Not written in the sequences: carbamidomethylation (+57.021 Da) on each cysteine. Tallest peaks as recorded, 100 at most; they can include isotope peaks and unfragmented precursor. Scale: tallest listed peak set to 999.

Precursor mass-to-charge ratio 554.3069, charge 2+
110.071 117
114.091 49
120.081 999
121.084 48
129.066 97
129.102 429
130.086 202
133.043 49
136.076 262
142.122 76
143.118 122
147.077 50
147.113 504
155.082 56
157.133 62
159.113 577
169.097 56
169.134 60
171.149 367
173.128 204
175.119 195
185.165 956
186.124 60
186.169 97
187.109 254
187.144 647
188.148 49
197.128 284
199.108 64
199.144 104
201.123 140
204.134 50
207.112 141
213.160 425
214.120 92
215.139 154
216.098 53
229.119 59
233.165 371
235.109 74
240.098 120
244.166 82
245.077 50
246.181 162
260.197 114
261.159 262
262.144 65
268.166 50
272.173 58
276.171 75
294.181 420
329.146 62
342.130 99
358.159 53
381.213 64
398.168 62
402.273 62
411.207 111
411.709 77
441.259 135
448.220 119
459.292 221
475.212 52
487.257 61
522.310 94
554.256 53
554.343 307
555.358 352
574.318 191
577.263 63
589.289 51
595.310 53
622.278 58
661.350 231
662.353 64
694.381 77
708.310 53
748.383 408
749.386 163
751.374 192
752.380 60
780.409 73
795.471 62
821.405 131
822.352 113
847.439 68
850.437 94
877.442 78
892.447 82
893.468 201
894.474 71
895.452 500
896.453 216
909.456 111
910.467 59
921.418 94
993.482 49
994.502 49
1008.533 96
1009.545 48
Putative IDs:
1. VLFSSN[Deamidated]GGVVK (confident)
PTMs: deamidation on N6
Chemical formula: C50H82N12O16
Error: +1.9 ppm
Taxon: Homo sapiens
Order not fixed by the main ion series: G8-V9
Peak assignments: 120.081 [immonium F] | 121.084 [immonium F+i] | 129.102 [y1-H2O] | 130.086 [y1-NH3] | 147.113 [y1] | 185.165 [a2] | 186.169 [a2+i] | 213.160 [b2] | 214.120 [int(GGV)] | 246.181 [y2] | 329.146 [int(N[Deamidated]GGV)] | 402.273 [y4] | 459.292 [y5] | 574.318 [y6] | 661.350 [y7] | 662.353 [y7+i] | 748.383 [y8] | 749.386 [y8+i] | 877.442 [y9-H2O] | 895.452 [y9] | 896.453 [y9+i] | 1008.533 [y10] | 1009.545 [y10+i]

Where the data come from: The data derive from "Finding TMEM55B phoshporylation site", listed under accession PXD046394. Sampled organism(s): Homo sapiens. Sample details: strain: U2OS; material: cells; genotype: TMEM55B wild type-GFP expression (adenovirus); extract: GFP pull-down, gel band, chymotrypsin digest. For these measurements the instrument was Orbitrap Fusion Lumos and fragmentation was done by HCD.